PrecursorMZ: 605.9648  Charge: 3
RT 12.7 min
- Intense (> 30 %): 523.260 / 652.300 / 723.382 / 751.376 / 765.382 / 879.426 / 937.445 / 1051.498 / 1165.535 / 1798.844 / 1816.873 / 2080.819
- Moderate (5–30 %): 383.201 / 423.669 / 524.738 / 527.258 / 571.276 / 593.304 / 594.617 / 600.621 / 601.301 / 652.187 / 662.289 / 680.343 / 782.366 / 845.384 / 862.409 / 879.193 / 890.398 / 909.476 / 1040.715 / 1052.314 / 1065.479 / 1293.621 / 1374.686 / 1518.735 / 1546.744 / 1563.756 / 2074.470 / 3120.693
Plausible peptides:
1. IRHGESAWNLENRFS, 99%
Elemental formula: C79H118N26O24 | Calculated monoisotopic mass: 1814.8812 Da | Source protein: Phosphoglycerate mutase 1 (Pgam1, Q9DBJ1) | Residues: 9-23 | Taxon: Mus musculus | Residues the ladder does not order: I1-E5, N12-R13, F14-S15
Fragment ions:
y4	523.260
y5	652.300
y6	765.382
y7	879.426
b5	593.304
b6	680.343
b7	751.376
b8	937.445
b9	1051.498
b11	1293.621
b13	1563.756
y7-NH3	862.409
y8-NH3++	524.738
b13-NH3	1546.744
a7	723.382

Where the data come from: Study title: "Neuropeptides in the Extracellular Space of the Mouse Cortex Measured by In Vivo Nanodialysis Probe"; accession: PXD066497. Species: Mus musculus. No enzymatic digestion preceded the measurement of these peptides. The data come from timsTOF Pro.